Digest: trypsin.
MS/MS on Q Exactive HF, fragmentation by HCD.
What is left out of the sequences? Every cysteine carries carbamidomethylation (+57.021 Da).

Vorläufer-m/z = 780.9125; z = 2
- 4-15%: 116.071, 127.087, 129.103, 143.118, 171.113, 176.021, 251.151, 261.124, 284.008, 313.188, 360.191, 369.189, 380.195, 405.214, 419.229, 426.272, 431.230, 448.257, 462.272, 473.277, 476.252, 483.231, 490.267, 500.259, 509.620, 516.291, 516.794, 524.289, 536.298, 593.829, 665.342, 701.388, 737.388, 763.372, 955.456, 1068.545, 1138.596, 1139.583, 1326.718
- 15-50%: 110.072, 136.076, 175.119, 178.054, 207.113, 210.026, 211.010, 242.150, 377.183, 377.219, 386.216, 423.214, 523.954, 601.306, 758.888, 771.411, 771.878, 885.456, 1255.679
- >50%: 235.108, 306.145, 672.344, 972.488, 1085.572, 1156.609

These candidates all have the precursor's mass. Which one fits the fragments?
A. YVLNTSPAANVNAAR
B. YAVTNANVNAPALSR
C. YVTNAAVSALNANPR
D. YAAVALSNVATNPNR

Option D. Per candidate, the matched b and y ions number 3 for A, 3 for B, 2 for C and 16 for D.

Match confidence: 99%
Annotated peaks:
  1156.609 y11
  972.488 y9
  306.145 b3
  235.108 b2
  1085.572 y10
  672.344 y6
  885.456 y8
  386.216 y3
  136.076 immonium Y
  175.119 y1
  207.113 a2
  601.306 y5
  242.150 int(AAV)
  1255.679 y12
  771.411 y7
  377.219 a4
  313.188 int(AAVA)
  500.259 y4
  1326.718 y13
  143.118 int(AV-CO)
  171.113 int(AV)
  476.252 b5
  405.214 b4
  369.189 y3-NH3
  1139.583 y11-NH3
  448.257 a5
  483.231 y4-NH3
  1138.596 y11-H2O
  1068.545 y10-NH3
  955.456 y9-NH3